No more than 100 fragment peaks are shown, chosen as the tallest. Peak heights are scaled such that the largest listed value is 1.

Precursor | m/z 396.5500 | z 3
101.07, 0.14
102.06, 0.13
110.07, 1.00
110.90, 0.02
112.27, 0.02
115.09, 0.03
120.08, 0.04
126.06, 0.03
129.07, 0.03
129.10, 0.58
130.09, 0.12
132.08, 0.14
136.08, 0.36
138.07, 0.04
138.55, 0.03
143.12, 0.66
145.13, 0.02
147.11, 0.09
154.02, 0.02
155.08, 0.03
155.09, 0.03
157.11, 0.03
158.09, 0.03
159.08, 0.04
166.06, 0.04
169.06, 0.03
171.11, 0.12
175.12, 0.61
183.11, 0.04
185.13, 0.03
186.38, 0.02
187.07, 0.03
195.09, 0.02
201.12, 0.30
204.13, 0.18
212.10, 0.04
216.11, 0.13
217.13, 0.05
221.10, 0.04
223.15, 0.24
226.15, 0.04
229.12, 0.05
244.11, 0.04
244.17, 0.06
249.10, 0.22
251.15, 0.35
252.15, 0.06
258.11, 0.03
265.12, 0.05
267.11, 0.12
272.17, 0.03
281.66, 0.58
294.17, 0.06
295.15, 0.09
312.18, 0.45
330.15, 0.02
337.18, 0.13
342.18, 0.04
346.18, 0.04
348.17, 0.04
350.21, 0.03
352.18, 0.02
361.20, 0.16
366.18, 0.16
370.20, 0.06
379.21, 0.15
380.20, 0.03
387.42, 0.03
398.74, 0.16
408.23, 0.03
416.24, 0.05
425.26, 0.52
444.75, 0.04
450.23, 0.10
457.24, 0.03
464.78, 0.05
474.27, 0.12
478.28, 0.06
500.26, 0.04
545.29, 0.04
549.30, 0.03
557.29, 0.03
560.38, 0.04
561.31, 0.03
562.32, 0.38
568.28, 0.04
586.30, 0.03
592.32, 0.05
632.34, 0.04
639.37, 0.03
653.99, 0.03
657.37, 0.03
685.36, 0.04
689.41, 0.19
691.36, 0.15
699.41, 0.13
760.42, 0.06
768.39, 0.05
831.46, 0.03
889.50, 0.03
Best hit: AVEGAATRVEGK
Certainty: fairly high
Theoretical neutral mass: 1186.6306 Da
Intensity explained: 18%
Cleavages seen: 6 of 11
Protein's organism: Neurospora crassa
Interpreted peaks:
m/z 102.06: imm E
m/z 129.10: y1-H2O
m/z 130.09: y1-NH3
m/z 143.12: a2
m/z 147.11: y1
m/z 171.11: b2
m/z 204.13: y2
m/z 416.24: y8²⁺
m/z 444.75: y9²⁺
m/z 500.26: y10-H2O²⁺
m/z 760.42: y7
m/z 831.46: y8

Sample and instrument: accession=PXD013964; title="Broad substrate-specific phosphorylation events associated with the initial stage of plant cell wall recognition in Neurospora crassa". Sample organism: Neurospora crassa. Experimental condition: strain: FGSC 2489; genotype: wild type; medium: Vogel's salts, pre-grown on 2% sucrose; treatment: D-galacturonic acid + L-rhamnose; dose: 1 mM each; time: 2 minute. Cleaved with trypsin. The peptides were measured on Q Exactive.